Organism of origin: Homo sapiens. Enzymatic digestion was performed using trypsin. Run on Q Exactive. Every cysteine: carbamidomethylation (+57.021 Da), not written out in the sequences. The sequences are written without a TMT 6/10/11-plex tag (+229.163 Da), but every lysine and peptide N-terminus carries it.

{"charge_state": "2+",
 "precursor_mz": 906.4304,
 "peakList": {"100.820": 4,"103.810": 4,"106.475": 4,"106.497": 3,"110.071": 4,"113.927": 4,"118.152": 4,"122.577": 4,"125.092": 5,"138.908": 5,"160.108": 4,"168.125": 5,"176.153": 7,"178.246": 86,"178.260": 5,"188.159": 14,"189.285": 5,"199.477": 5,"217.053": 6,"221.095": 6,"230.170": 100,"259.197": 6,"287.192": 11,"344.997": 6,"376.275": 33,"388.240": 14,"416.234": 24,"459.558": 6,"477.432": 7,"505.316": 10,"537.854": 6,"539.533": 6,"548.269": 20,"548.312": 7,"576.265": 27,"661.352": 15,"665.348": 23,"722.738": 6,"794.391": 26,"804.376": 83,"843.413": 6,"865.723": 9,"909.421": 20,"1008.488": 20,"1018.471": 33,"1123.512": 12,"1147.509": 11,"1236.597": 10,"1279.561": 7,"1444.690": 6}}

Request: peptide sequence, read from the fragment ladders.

Taking the precursor at m/z 906.4304 with its charge of 2+, we get a neutral mass of 1810.846 Da.

y-ion series, C-terminus onward, starting at 19.018 (water plus a proton):
y1 376.275: +357.257 = K(+229.16)
y2 505.316: +129.041 = E
y3 665.348: +160.032 = C(+57.02)
y4 794.391: +129.043 = E
y5 909.421: +115.030 = D
y6 1008.488: +99.067 = V
y7 1123.512: +115.024 = D
y8 1236.597: +113.085 = L/I
MH+ - last y ion: 575.26 = possibly C(+57.02) + W, after taking off the terminal +229.16 (order not shown)

b series read N-terminus first; origin at a proton (1.007):
b1 287.192: +286.185 = G with the terminal +229.16
b2 416.234: +129.042 = E
b3 576.265: +160.031 = C(+57.02)
b5 804.376: +228.111 = possibly D + L/I, or E + V, or M + P (order not shown)
b7 1018.471: +214.095 = possibly D + V (order not shown)
b8 1147.509: +129.038 = E
Going from the last b ion to the whole peptide (MH+ minus water): 646.33 = an unassigned stretch

The matched peptide reads GECIDVDECEK and has a calculated mass of 1810.848 Da. These steps cannot tell L from I.

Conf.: 0.99
Assigned peaks:
230.170 whole tag
259.197 a1
287.192 b1
376.275 y1
388.240 a2
416.234 b2
505.316 y2
548.269 a3
576.265 b3
665.348 y3
794.391 y4
804.376 b5
909.421 y5
1008.488 y6
1018.471 b7
1123.512 y7
1147.509 b8
1236.597 y8